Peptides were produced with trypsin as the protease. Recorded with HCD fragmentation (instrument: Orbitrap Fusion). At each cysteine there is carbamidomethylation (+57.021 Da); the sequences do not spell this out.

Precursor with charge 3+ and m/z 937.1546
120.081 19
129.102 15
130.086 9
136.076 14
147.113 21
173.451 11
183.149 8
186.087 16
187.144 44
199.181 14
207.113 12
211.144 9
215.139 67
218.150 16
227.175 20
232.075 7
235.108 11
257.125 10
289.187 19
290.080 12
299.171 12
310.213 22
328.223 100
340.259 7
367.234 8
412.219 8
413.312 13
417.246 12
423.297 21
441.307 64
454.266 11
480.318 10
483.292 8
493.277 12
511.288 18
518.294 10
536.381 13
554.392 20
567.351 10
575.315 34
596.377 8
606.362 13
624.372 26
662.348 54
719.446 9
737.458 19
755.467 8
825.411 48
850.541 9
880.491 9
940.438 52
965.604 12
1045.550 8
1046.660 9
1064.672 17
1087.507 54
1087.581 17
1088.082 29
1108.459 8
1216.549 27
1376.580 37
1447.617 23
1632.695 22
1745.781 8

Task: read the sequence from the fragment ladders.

The precursor, m/z 937.1546 with charge state 3+, has neutral mass 2808.442 Da.

Beginning at water plus a proton (19.018), read the y ions from the C-terminus:
y1 147.113: +128.095 = K
y2 218.150: +71.037 = A
y3 289.187: +71.037 = A
y4 417.246: +128.059 = Q
y5 518.294: +101.048 = T
y6 575.315: +57.021 = G
y7 662.348: +87.033 = S
y8 825.411: +163.063 = Y
y9 940.438: +115.027 = D
y10 1087.507: +147.069 = F
y11 1216.549: +129.042 = E
y12 1376.580: +160.031 = C(+57.02)
y13 1447.617: +71.037 = A
y15 1632.695: +185.078 = a gap that may be A + N, or G + Q (this step gives no order)
y16 1745.781: +113.086 = L/I
Whole peptide (MH+) minus the last y ion: 1063.67 = an unread stretch

With a proton (1.007) as the starting point, the b ladder from the N-terminus reads:
b2 215.139: +214.132 = a gap that may be L/I + T (this step gives no order)
b3 328.223: +113.084 = L/I
b4 441.307: +113.084 = L/I
b5 554.392: +113.085 = L/I
b(n) 755.467: +201.075 = a gap that may be N + S (this step gives no order)
b(n) 965.604: +210.137 = a gap that may be L/I + P (this step gives no order)
b(n) 1064.672: +99.068 = V

The steps fix <214.132>LLL<201.075><210.137>VL<185.078>ACEFDYSGTQAAK, where a mass stands for residues that they leave open. Leu and Ile weigh the same, so both are written L.

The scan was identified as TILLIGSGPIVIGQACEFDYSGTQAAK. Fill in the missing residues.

TI accounts for the 214.132 gap (calc. 214.132).
GSG accounts for the 201.075 gap (calc. 201.075).
PI accounts for the 210.137 gap (calc. 210.137).
GQ accounts for the 185.078 gap (calc. 185.080).
Its calculated mass is 2808.437 Da, and the precursor gives 2808.442.

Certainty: 99%
Peaks accounted for: {"Imm-F": 120.081, "y1-H2O": 129.102, "y1-NH3": 130.086, "Imm-Y": 136.076, "y1": 147.113, "int PI-CO": 183.149, "int GQ": 186.087, "a2": 187.144, "int IL-CO": 199.181, "int PI": 211.144, "b2": 215.139, "y2": 218.150, "int IL": 227.175, "int AC": 232.075, "int GQA": 257.125, "y3": 289.187, "int CE": 290.080, "int IGQ": 299.171, "b3-H2O": 310.213, "b3": 328.223, "int ILL": 340.259, "int GPIV": 367.234, "a4": 413.312, "y4": 417.246, "b4-H2O": 423.297, "b4": 441.307, "int PIVIG": 480.318, "y5": 518.294, "b5-H2O": 536.381, "b5": 554.392, "y6": 575.315, "y7": 662.348, "b8-H2O": 737.458, "b8": 755.467, "y8": 825.411, "y9": 940.438, "b10": 965.604, "b11-H2O": 1046.660, "b11": 1064.672, "y10": 1087.507, "y11": 1216.549, "y12": 1376.580, "y13": 1447.617, "y15": 1632.695, "y16": 1745.781}